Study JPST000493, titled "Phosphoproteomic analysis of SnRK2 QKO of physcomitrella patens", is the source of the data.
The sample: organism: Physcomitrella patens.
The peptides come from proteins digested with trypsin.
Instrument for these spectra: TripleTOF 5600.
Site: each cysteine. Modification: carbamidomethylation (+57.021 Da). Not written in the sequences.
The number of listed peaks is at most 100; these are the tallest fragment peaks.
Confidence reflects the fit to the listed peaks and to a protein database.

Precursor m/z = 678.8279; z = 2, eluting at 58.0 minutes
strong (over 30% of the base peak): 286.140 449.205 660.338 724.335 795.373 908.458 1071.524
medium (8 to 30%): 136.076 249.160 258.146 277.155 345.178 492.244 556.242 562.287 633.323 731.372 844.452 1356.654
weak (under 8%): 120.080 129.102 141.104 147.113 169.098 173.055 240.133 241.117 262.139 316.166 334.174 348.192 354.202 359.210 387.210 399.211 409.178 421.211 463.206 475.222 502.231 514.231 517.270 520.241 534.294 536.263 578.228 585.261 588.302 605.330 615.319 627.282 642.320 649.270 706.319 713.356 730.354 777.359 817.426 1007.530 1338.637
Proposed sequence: DGLYIAPAFM[+15.9949]DK
P(correct): 99%
Formula: C62H93N13O19S
Matched intensity: 91%
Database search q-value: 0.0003
Neutral mass: 1355.641 Da
Ions assigned: 147.113 is y1; 262.139 is y2; 409.178 is y3; 556.242 is y4; 627.282 is y5; 724.335 is y6; 795.373 is y7; 908.458 is y8; 1071.524 is y9; 536.263 is y9++; 173.055 is b2; 286.140 is b3; 449.205 is b4; 562.287 is b5; 633.323 is b6; 129.102 is y1-H2O; 345.178 is y3-CH4SO; 492.244 is y4-CH4SO; 660.338 is y6-CH4SO; 706.319 is y6-H2O; 731.372 is y7-CH4SO; 777.359 is y7-H2O; 844.452 is y8-CH4SO; 615.319 is b6-H2O; 258.146 is a3; 421.211 is a4; 534.294 is a5; 605.330 is a6; 1356.654 is p; 141.104 is internal AP-CO; 169.098 is internal AP; 240.133 is internal APA; 249.160 is internal LY-CO; 277.155 is internal LY; 316.166 is internal PAF; 334.174 is internal GLY; 348.192 is internal YIA; 578.228 is internal PAFM[+15.9949]D; 120.080 is Imm-F; 136.076 is Imm-Y